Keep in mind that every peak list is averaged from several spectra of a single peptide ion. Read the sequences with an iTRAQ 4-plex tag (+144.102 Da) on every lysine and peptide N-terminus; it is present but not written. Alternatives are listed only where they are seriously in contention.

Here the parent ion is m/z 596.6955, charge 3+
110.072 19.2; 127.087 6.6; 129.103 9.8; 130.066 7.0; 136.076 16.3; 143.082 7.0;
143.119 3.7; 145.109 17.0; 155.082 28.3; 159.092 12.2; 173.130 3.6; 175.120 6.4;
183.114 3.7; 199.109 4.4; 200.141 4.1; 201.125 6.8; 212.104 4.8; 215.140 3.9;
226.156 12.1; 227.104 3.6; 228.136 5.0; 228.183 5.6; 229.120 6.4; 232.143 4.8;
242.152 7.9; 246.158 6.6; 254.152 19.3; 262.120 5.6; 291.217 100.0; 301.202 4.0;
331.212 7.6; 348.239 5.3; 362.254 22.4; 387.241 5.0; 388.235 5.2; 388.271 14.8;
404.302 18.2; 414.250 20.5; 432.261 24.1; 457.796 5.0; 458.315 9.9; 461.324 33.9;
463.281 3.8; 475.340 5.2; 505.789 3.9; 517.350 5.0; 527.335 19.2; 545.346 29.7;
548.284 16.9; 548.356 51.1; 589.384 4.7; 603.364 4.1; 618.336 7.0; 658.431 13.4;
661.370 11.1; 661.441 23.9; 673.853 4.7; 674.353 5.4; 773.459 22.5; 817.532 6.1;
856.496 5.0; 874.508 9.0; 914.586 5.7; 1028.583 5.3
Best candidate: SVTIIDTPGVLSGIK
Certainty: firm, 99%
What each peak is:
| m/z | ion |
|---|---|
| 127.09 | internal PG-CO |
| 145.11 | whole tag |
| 155.08 | internal PG |
| 173.13 | internal VT-CO |
| 183.11 | internal VT-H2O |
| 199.11 | internal TP |
| 201.13 | internal VT |
| 215.14 | internal TI |
| 229.12 | internal ID |
| 232.14 | b1 |
| 254.15 | internal PGV |
| 291.22 | y1 |
| 331.21 | b2 |
| 404.30 | y2 |
| 414.25 | b3-H2O |
| 432.26 | b3 |
| 457.80 | y8^2+ |
| 461.32 | y3 |
| 517.35 | a4 |
| 527.34 | b4-H2O |
| 545.35 | b4 |
| 548.36 | y4 |
| 658.43 | b5 |
| 661.44 | y5 |
| 773.46 | b6 |
| 817.53 | y7 |
| 856.50 | b7-H2O |
| 874.51 | b7 |
| 914.59 | y8 |
| 1028.58 | b9 |

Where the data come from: Biological source: Plasmodium falciparum. Fragmentation was carried out by HCD.